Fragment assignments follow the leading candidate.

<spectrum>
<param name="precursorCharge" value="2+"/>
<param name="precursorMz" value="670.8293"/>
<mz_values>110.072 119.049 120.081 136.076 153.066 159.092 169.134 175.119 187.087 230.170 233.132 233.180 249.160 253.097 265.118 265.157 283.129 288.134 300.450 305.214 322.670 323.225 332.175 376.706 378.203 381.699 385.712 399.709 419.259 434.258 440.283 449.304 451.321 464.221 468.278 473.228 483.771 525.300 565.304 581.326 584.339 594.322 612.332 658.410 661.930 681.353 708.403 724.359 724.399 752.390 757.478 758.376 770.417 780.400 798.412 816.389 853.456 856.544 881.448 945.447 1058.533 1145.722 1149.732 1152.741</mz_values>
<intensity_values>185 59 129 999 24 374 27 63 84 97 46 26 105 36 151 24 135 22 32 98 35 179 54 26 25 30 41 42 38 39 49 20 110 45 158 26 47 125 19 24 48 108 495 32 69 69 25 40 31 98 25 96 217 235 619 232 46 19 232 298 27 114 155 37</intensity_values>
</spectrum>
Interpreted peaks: 283.129 is y2, 468.278 is b1, 525.300 is b2, 612.332 is b3, 798.412 is b4, 945.447 is b5, 1058.533 is b6, 265.118 is y2-H2O, 378.203 is y3-H2O, 594.322 is b3-H2O, 780.400 is b4-H2O, 881.448 is b5-CH4SO, 440.283 is a1, 584.339 is a3, 770.417 is a4, 136.076 is imm(Y), 159.092 is imm(W), 305.214 is intact tag
Candidate: [TMTpro]-YGSWM[Oxidation]IYT [secure]
Mods: a TMTpro tag on the N-terminus and oxidation on M5 | Error: -0.2 ppm | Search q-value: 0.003 | Measured neutral mass: 1339.644 Da

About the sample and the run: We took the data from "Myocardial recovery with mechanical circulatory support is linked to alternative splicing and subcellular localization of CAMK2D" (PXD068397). The analysed material came from Homo sapiens. The proteins had been digested by trypsin. Instrument: Q Exactive HF-X. The software merged each recognised isotope cluster into one peak at charge 1.